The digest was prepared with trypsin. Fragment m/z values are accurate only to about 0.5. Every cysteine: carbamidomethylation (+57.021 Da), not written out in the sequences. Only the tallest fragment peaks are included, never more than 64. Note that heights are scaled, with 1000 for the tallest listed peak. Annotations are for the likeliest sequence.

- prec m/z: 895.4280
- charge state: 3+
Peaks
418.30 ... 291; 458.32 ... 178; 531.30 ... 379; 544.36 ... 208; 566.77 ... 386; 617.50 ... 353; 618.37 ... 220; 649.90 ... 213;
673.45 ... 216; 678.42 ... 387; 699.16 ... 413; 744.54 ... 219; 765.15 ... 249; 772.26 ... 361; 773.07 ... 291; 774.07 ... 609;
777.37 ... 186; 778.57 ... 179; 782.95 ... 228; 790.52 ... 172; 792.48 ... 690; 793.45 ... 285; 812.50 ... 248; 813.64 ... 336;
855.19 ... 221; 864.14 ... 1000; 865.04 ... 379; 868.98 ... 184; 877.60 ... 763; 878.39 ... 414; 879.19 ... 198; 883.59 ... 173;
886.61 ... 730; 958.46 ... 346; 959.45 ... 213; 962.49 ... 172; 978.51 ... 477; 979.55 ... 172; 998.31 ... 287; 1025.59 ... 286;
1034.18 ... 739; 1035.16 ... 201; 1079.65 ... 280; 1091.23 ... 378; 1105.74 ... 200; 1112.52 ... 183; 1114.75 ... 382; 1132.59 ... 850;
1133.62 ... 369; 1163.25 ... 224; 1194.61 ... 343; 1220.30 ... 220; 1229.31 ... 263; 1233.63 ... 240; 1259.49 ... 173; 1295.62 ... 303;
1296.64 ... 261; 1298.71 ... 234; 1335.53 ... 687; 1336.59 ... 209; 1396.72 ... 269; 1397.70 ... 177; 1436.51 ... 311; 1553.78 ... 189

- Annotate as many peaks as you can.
  544.36 (y5); 673.45 (y6 +E); 744.54 (y7 +A); 1132.59 (y10 +PYQ); 566.77 (y10^2); 1233.63 (y11 +T); 617.50 (y11^2); 1396.72 (y12 +Y); 699.16 (y12^2); 813.64 (y14^2 +TQ); 864.14 (y15^2 +T); 1034.18 (y18^2 +PGW); 1091.23 (y19^2 +N); 1229.31 (y21^2 +FE); 772.26 (b7); 958.46 (b8 +W); 1163.25 (b20^2); 1220.30 (y21-H2O^2); 959.45 (b8 isotope); 1133.62 (y10 isotope); 1397.70 (y12 isotope)

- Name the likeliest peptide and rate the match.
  {"NIFENPGWTTQYTPYQAELAQGR": 0.99}